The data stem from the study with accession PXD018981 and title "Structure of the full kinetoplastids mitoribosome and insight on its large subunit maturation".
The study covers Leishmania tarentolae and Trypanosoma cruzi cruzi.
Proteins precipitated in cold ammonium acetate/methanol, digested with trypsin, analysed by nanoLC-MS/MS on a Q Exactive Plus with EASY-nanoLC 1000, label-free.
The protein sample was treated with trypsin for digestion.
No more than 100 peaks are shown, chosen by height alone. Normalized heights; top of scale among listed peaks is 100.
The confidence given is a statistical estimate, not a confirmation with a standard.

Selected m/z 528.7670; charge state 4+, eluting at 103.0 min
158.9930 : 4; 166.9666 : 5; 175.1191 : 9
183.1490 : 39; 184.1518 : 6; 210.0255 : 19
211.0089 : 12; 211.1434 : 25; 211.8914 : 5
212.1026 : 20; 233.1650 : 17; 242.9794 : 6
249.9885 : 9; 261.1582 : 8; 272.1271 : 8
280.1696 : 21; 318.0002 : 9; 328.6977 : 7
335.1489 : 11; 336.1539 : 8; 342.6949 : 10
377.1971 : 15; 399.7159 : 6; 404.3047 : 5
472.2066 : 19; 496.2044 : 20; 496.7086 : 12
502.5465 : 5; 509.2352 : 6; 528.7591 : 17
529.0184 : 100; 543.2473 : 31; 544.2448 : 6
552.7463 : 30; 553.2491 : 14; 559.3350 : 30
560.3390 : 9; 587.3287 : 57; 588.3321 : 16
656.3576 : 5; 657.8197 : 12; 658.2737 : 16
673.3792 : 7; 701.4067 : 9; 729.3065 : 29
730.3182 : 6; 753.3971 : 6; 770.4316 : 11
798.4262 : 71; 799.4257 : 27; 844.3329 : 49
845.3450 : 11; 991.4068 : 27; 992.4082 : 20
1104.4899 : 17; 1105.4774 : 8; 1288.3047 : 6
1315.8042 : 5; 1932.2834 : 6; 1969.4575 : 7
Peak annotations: y(1) = 175.12 | int PI-CO = 183.15 | int PI-CO iso1 = 184.15 | int PI = 211.14 | int PN = 212.10 | int LF-CO = 233.17 | int LF = 261.16 | y(4)++ = 272.13 | y(2) = 335.15 | b(6)++ = 342.69 | b(3) = 377.20 | b(7)++ = 399.72 | y(3) = 472.21 | y(8)++ = 496.20 | y(8)++ iso1 = 496.71 | y(4) = 543.25 | y(9)++ = 552.75 | y(9)++ iso1 = 553.25 | a(5) = 559.34 | a(5) iso1 = 560.34 | b(5) = 587.33 | b(5) iso1 = 588.33 | y(11)++ = 657.82 | y(5) = 658.27 | y(6) = 729.31 | a(7) = 770.43 | b(7) = 798.43 | b(7) iso1 = 799.43 | y(7) = 844.33 | y(8) = 991.41 | y(8) iso1 = 992.41 | y(9) = 1104.49
Assignment: GYRPIPNPILFDADAHC[Carbamidomethyl]R
Confidence: 99%
Modifications: carbamidomethylation on C17
Molecular formula: C94H142N28O26S
Explained intensity: 68%
Bonds covered: 13 of 17
Precursor neutral mass: 2111.039 Da
Residues the ladder does not order: G1-R3, P4-I5, P8-I9